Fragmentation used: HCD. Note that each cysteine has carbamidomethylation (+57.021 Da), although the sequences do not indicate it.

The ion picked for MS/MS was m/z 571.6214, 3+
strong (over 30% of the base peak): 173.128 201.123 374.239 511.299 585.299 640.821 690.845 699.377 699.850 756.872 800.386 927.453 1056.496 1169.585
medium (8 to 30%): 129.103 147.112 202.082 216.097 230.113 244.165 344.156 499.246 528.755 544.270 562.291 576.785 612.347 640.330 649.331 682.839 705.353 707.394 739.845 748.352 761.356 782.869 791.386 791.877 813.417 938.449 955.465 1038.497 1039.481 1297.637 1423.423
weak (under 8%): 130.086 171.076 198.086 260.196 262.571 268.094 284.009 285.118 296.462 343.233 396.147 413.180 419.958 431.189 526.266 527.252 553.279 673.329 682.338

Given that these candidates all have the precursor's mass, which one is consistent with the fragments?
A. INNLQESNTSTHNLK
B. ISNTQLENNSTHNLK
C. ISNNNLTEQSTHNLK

Option B: ISNTQLENNSTHNLK. Series b and y, matched ions: 7 for A, 19 for B and 10 for C.

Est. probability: 99%
Annotated peaks: 129.10 (y1-H2O+) | 130.09 (y1-NH3+) | 147.11 (y1+) | 173.13 (a2+) | 198.09 (int NT-H2O) | 201.12 (b2+) | 202.08 (int SN) | 216.10 (int NT) | 230.11 (int TQ) | 260.20 (y2+) | 344.16 (int NTQ) | 374.24 (y3+) | 431.19 (int SNTQ) | 511.30 (y4+) | 526.27 (b5-H2O+) | 527.25 (b5-NH3+) | 528.76 (y9++) | 544.27 (b5+) | 576.79 (y10-NH3++) | 585.30 (y10++) | 612.35 (y5+) | 640.33 (b6-NH3+) | 640.82 (y11-NH3++) | 649.33 (y11++) | 690.85 (y12-H2O++) | 699.38 (y6+) | 699.85 (y12++) | 748.35 (y13-NH3++) | 756.87 (y13++) | 791.39 (y14-H2O++) | 791.88 (y14-NH3++) | 800.39 (y14++) | 813.42 (y7+) | 927.45 (y8+) | 1038.50 (y9-H2O+) | 1039.48 (y9-NH3+) | 1056.50 (y9+) | 1169.59 (y10+) | 1297.64 (y11+)